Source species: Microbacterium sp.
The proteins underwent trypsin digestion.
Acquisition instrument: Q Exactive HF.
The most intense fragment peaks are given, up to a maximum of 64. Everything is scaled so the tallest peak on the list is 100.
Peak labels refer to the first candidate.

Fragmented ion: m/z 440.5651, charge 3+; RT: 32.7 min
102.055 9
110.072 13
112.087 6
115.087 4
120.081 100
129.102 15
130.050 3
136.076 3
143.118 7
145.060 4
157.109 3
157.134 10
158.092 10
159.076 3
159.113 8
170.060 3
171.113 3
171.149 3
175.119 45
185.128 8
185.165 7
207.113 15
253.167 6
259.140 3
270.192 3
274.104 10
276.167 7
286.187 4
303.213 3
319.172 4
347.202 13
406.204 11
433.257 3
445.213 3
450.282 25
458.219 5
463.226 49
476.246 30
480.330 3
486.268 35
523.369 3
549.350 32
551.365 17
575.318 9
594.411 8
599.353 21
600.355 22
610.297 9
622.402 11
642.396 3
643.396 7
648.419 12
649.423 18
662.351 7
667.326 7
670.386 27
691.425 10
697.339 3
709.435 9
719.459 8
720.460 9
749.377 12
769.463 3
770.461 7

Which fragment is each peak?
imm. E at 102.055; imm. R-NH3 at 112.087; y1-H2O at 157.109; a2 at 157.134; y1-NH3 at 158.092; y1 at 175.119; b2 at 185.128; y2-NH3 at 259.140; int(SGE) at 274.104; y2 at 276.167; y3 at 347.202; b5 at 458.219; y4 at 476.246; y5 at 575.318; y6 at 662.351; y7 at 749.377

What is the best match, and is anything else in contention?
LASGEISSVEATR (high, 99%)
Apparently also in the isolation window: LRPLAASFGSSGR [z=3] - b2 at 270.192; y3 at 319.172; y4 at 406.204; y5 at 463.226; b4 at 480.330; b5 at 551.365; y6 at 610.297; b6 at 622.402; b7 at 709.435